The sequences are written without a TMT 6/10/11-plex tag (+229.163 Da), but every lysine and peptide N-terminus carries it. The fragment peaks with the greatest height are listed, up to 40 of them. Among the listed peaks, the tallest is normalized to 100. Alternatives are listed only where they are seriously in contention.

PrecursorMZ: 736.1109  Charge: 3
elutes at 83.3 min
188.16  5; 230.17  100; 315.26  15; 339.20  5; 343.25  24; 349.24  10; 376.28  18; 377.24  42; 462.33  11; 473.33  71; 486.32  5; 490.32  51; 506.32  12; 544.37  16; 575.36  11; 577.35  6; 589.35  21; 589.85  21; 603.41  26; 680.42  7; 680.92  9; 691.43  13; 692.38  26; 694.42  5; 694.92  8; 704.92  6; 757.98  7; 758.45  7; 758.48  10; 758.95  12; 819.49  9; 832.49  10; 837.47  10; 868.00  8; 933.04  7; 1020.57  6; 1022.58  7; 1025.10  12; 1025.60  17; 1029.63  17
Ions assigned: 376.28 -> y1+; 473.33 -> y2+; 544.37 -> y3+; 691.43 -> y4+; 819.49 -> y5+; 1029.63 -> y7+; 757.98 -> y10++; 343.25 -> b1+; 506.32 -> b2+; 577.35 -> b3+; 692.38 -> b4+; 589.35 -> b7++; 694.42 -> b9++; 758.45 -> b10++; 315.26 -> a1+; 339.20 -> internal-PIQ; 486.32 -> internal-AGK; 230.17 -> cleaved tag; 589.85 -> b7++ M+1; 694.92 -> b9++ M+1; 758.48 -> y10++ M+1; 758.95 -> b10++ M+1
Peptide candidates: {"LYADAGKPIQFAPK": 0.99}
Modifications: only the fixed ones; Molecular formula: C96[13C]12H171N20[15N]3O25; Monoisotopic mass: 2205.3130 Da; Mass error: -1.0 ppm; Bonds covered: 10 of 13; Residues whose order the peaks leave open: A5-K7, P8-I9

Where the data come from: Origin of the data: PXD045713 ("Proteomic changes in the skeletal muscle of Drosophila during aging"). Sample species: Drosophila melanogaster. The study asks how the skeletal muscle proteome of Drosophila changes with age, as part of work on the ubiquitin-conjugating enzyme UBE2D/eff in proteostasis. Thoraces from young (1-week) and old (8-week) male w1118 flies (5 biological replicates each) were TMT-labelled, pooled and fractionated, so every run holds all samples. Conditions of this sample: run type: fraction series; strain: w1118; material: thorax (skeletal muscle), male; mixed conditions: age 1 week and 8 weeks; fraction: 9. Digest: trypsin. Instrument: Orbitrap Fusion; fragmentation: HCD.